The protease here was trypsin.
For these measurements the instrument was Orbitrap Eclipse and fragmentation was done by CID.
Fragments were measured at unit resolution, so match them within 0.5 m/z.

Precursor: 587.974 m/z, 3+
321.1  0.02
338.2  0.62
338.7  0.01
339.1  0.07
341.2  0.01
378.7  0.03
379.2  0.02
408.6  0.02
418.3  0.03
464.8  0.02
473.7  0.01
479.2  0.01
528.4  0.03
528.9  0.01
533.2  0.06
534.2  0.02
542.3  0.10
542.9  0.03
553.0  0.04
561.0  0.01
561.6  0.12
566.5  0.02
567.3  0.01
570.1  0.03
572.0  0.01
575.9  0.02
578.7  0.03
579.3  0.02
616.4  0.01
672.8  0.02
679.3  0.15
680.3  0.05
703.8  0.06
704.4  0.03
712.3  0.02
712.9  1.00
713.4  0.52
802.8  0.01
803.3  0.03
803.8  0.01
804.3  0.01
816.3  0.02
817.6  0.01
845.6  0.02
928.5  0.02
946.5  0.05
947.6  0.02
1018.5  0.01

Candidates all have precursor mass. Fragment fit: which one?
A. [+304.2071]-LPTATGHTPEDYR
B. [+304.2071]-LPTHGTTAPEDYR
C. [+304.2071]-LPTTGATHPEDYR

Choose C, [+304.2071]-LPTTGATHPEDYR.

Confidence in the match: confident
Peaks accounted for: 338.2 is y2 | 679.3 is y5 | 408.6 is y6++ | 672.8 is y12++ | 418.3 is b1 | 845.6 is b6 | 946.5 is b7 | 542.3 is b8++ | 712.9 is b11++ | 321.1 is y2-NH3 | 533.2 is b8-H2O++ | 703.8 is b11-H2O++ | 680.3 is y5 isotope | 947.6 is b7 isotope